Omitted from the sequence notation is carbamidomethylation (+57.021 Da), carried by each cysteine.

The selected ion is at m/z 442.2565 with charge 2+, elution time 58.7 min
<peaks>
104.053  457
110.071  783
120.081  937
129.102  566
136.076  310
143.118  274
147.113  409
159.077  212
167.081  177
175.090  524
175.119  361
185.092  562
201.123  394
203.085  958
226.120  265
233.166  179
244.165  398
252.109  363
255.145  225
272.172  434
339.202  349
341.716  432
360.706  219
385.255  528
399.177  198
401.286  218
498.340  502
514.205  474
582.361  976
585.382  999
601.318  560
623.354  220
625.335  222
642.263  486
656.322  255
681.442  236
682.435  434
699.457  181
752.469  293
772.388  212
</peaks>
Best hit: MAVPQLPK
Confidence in the match: 99%
Competing matches: none close
Formula: C40H70N10O10S
Theoretical neutral mass: 882.4997 Da
Precursor mass error: -1.4 ppm
Intensity explained: 29%
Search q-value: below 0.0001
Protein: Occludin (DWX27_09030, A0A412P9M3)
Taxon: Bacteroides intestinalis
Precursor neutral mass: 882.498 Da
Stretches of unproven order: P4-L6
Explained peaks:
<peaks>
104.053  457 = M immonium
110.071  783 = ?
120.081  937 = ?
129.102  566 = y1-H2O
136.076  310 = ?
143.118  274 = ?
147.113  409 = y1
159.077  212 = ?
167.081  177 = ?
175.090  524 = a2
175.119  361 = ?
185.092  562 = ?
201.123  394 = ?
203.085  958 = b2
226.120  265 = ?
233.166  179 = ?
244.165  398 = y2
252.109  363 = ?
255.145  225 = ?
272.172  434 = ?
339.202  349 = internal-PQL
341.716  432 = ?
360.706  219 = ?
385.255  528 = ?
399.177  198 = ?
401.286  218 = ?
498.340  502 = ?
514.205  474 = ?
582.361  976 = y5
585.382  999 = ?
601.318  560 = ?
623.354  220 = ?
625.335  222 = ?
642.263  486 = ?
656.322  255 = ?
681.442  236 = ?
682.435  434 = ?
699.457  181 = ?
752.469  293 = y7
772.388  212 = ?
</peaks>

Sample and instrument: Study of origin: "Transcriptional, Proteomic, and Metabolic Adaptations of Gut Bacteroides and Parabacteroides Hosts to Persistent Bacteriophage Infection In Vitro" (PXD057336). For digestion, trypsin was used. MS2 spectra: HCD, acquired on Orbitrap Exploris 480.